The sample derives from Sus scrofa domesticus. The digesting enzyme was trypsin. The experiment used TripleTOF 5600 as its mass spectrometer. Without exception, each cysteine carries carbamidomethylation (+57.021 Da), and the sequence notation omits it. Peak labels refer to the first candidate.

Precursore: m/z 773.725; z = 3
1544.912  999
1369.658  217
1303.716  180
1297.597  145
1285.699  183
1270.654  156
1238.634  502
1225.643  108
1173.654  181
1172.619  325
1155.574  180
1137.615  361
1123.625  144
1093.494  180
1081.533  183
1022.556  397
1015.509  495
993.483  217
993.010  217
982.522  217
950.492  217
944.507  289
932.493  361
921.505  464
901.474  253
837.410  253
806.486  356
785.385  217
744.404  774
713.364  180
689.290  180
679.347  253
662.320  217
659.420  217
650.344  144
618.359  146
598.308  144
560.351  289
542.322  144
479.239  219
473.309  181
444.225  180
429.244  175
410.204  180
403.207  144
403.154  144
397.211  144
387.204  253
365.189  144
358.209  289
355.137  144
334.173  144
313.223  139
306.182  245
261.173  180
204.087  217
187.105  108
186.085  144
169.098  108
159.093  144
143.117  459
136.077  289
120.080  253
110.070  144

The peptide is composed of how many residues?
The peptide has 21 residues.

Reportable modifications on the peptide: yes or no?
Nope.

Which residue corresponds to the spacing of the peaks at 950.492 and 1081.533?
The interval measures 131.041 and matches methionine (M), residue mass 131.040.

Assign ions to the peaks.
110.07  imm. H
120.08  imm. F
334.17  int(FVS)
365.19  b3+
410.20  b8-H2O++
473.31  y4+
479.24  b4+
560.35  y5+
659.42  y6+
662.32  b6-NH3+
679.35  b6+
806.49  y7+
837.41  b8+
921.51  y8+
932.49  b9-H2O+
950.49  b9+
1022.56  y9+
1081.53  b10+
1238.63  y11+
1297.60  b12+
1369.66  y12+

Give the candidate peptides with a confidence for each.
1. NLHNVTGTLMTDTDFVSAVKR	0.90

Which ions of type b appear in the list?
b3, b4, b6, b8, b9, b10 and b12.